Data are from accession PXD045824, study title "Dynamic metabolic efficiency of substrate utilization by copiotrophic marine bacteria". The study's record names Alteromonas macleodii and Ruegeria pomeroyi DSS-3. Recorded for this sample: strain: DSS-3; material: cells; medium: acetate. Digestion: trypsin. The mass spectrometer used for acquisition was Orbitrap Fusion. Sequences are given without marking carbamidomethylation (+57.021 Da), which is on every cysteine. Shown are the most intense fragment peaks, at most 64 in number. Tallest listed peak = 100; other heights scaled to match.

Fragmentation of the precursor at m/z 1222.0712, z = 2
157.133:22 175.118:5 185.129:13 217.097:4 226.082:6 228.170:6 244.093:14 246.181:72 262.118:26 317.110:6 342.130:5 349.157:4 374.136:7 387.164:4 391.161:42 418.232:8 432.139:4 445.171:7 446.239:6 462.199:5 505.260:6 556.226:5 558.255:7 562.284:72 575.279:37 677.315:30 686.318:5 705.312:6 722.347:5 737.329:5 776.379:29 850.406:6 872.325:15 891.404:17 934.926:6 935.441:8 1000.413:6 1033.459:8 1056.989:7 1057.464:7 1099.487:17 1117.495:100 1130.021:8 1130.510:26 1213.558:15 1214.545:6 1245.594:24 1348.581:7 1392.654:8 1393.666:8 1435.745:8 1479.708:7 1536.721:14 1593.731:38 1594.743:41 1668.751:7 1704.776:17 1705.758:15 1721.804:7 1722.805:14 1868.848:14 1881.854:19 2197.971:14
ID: AIFNEFQGGSFKPEDVDGSGDVK, 0.99
Mods: none | Monoisotopic mass: 2442.1339 Da | Explained intensity: 84% | Bonds covered: 17 of 22 | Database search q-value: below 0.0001 | Protein: 2-oxoglutarate dehydrogenase E1 component (sucA, Q5LXC7) | Location: 310-332 | Protein's organism: Ruegeria pomeroyi | Order not shown by the fragments: A1-I2, F3-N4, P13-E14, G20-D21, V22-K23
Fragment annotation: {"157.133": "a_2", "185.129": "b_2", "226.082": "int(NE-H2O)", "228.170": "y_2-H2O", "244.093": "int(NE)", "246.181": "y_2", "262.118": "int(FN)", "317.110": "int(DGSG)", "342.130": "int(PED)", "391.161": "int(FNE)", "418.232": "y_4", "446.239": "b_4", "462.199": "int(EFQG)", "505.260": "y_5", "556.226": "int(PEDVD)", "558.255": "b_5-NH3", "562.284": "y_6", "575.279": "b_5", "677.315": "y_7", "705.312": "b_6-NH3", "722.347": "b_6", "776.379": "y_8", "850.406": "b_7", "891.404": "y_9", "934.926": "y_18++", "1033.459": "b_10-H2O", "1099.487": "b_21++", "1117.495": "y_11", "1130.021": "y_21++", "1213.558": "precursor-NH3++", "1245.594": "y_12", "1392.654": "y_13", "1393.666": "y_13 isotope", "1479.708": "y_14", "1536.721": "y_15", "1593.731": "y_16", "1594.743": "y_16 isotope", "1704.776": "y_17-NH3", "1721.804": "y_17", "1722.805": "y_17 isotope", "1868.848": "y_18", "1881.854": "b_17", "2197.971": "b_21"}